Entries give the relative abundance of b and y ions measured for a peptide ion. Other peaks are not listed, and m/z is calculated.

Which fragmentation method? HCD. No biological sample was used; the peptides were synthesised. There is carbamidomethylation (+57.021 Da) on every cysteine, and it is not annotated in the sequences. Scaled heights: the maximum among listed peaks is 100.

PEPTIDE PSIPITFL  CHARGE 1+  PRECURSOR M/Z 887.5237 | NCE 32
```
185.092: 19 [b2]
279.170: 8 [y2]
298.176: 22 [b3]
380.218: 21 [y3]
395.229: 22 [b4]
508.313: 8 [b5]
590.355: 100 [y5]
609.361: 6 [b6]
703.439: 7 [y6]
756.429: 3 [b7]
```

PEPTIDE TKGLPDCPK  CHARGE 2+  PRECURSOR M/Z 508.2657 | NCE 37
```
147.113: 6 [y1]
230.150: 16 [b2]
244.166: 25 [y2]
287.171: 8 [b3]
308.642: 1 [y5^2+]
404.196: 32 [y3]
457.742: 8 [y8^2+]
519.223: 6 [y4]
616.276: 100 [y5]
729.360: 8 [y6]
786.381: 60 [y7]
```

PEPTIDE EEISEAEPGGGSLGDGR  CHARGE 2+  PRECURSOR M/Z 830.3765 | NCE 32
```
175.119: 3 [y1]
232.140: 16 [y2]
259.092: 22 [b2]
347.167: 1 [y3]
372.177: 5 [b3]
404.189: 4 [y4]
436.715: 3 [y10^2+]
459.209: 3 [b4]
588.251: 1 [b5]
604.305: 2 [y6]
659.288: 4 [b6]
661.326: 3 [y7]
718.348: 2 [y8]
775.369: 6 [y9]
788.331: 3 [b7]
872.422: 100 [y10]
1001.465: 17 [y11]
1072.502: 14 [y12]
1201.544: 5 [y13]
1288.576: 16 [y14]
1401.661: 2 [y15]
```

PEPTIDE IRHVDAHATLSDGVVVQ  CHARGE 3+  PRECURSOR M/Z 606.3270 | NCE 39
```
147.076: 100 [y1]
246.145: 36 [y2]
270.192: 7 [b2]
407.251: 2 [b3]
415.225: 44 [b7^2+]
450.744: 45 [b8^2+]
501.267: 58 [b9^2+]
506.320: 6 [b4]
557.809: 17 [b10^2+]
601.325: 8 [b11^2+]
621.347: 44 [b5]
658.839: 28 [b12^2+]
687.350: 73 [b13^2+]
692.384: 20 [b6]
736.884: 7 [b14^2+]
829.443: 19 [b7]
900.480: 14 [b8]
1001.528: 4 [b9]
1114.612: 1 [b10]
1316.671: 2 [b12]
1373.692: 3 [b13]
```